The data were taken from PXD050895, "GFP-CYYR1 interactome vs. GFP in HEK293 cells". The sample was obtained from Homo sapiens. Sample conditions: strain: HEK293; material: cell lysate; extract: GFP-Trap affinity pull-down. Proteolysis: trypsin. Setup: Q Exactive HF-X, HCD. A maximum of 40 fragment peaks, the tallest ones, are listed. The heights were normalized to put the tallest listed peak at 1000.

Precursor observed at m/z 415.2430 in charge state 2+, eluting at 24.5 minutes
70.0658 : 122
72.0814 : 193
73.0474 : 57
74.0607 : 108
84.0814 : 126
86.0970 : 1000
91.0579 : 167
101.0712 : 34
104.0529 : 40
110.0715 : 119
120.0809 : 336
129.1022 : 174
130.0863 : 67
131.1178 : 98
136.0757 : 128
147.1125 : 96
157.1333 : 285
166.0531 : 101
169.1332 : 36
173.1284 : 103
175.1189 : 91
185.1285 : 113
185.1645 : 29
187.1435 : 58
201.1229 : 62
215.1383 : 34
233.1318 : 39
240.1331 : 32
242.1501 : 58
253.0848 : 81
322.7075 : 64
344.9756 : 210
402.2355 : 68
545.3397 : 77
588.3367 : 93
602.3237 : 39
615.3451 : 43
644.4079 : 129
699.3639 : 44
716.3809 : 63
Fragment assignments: 84.0814 (K-NH3 immonium), 86.0970 (L/I immonium), 101.0712 (Q immonium), 129.1022 (y1-H2O), 130.0863 (y1-NH3), 147.1125 (y1), 157.1333 (a2), 185.1285 (b2), 242.1501 (b3), 588.3367 (y5)
Best hit: ALGAQIEK, 45%; else LTVNPGTK, 20%; else LQALQEK, 10%
Measured neutral mass: 828.471 Da